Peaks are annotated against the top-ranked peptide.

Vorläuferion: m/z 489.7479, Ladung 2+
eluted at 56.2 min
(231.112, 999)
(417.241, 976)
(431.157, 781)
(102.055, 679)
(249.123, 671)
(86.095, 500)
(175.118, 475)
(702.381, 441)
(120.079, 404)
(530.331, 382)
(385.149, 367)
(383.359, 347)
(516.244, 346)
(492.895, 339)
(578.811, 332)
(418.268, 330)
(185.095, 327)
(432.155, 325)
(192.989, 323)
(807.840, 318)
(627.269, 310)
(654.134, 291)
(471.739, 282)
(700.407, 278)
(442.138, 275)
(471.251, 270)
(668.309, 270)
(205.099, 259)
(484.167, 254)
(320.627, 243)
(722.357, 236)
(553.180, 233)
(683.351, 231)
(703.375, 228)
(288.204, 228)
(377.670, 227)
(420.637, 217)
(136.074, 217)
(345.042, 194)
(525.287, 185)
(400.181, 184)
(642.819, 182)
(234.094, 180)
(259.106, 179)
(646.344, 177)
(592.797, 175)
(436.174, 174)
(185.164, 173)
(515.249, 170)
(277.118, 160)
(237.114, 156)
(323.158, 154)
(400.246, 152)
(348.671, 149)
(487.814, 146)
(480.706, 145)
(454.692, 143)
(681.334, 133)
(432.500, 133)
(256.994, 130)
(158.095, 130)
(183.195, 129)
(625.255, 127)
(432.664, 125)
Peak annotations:
175.118  y1
288.204  y2
417.241  y3
530.331  y4
702.381  y6
277.118  b2
158.095  y1-NH3
259.106  b2-H2O
431.157  b4-H2O
102.055  a1
249.123  a2
86.095  immonium L/I
120.079  immonium F
Call: EFGDIELR (confidence 0.99)
Chemical formula: C43H67N11O15
Theoretical neutral mass: 977.4818 Da
Mass error: -0.6 ppm
Intensity explained: 33%
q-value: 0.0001
Protein match: tRNA-splicing ligase RtcB (rtcB, I3R841)
Protein's organism: Haloferax mediterranei
Order not fixed by the main ion series: E1-F2, G3-D4

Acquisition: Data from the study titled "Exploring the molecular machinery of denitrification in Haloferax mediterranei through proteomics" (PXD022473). Organism of origin: Haloferax mediterranei ATCC 33500. Conditions of this sample: strain: R-4 (ATCC 33500); material: membrane fraction (detergent micelles); genotype: wild type; treatment: anaerobic with 50 mM nitrate (denitrifying); time: 6 days anaerobic incubation; medium: 20% salt water with 0.5% yeast extract; extract: Triton X-100 solubilised membrane proteins; method: reversed-phase peptide LC, positive ESI QTOF, Auto MS/MS. The protein sample was treated with trypsin for digestion. Fragmentation | CID.